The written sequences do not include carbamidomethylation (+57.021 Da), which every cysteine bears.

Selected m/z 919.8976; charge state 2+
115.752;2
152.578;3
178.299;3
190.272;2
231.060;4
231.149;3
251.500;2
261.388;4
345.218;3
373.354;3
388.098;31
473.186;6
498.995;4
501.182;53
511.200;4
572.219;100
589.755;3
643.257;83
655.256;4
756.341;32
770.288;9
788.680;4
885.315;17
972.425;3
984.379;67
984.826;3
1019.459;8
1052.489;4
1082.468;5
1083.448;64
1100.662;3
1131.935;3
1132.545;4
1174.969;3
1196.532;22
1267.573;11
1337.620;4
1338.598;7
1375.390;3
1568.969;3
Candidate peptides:
1) M(ox)HTGEKPFECLECGK (60%)
Ion assignments: 572.219 (b5); 1267.573 (y10)

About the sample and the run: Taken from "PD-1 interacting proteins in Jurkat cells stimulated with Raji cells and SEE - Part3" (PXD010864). The sample comes from Homo sapiens. Affinity purification-mass spectrometry of Twin-Strep-tagged PD-1 expressed in Jurkat T cells to define the PD-1 interactome after contact with Raji B cells, with or without PD-L1 and the superantigen SEE. Cells were lysed before or 2 and 5 min after contact, with untagged PD-1 Jurkat cells as specificity controls, in three biological replicates. The runs here are peak lists from data-dependent runs used for spectral library building. Experimental condition: strain: Jurkat T cells with Raji B cells; material: cell lysate; extract: Strep-Tactin affinity purification of PD-1 complexes. The proteins underwent trypsin digestion. Which instrument? Orbitrap Fusion Lumos. Note that fragments of known charge are reported as if singly charged.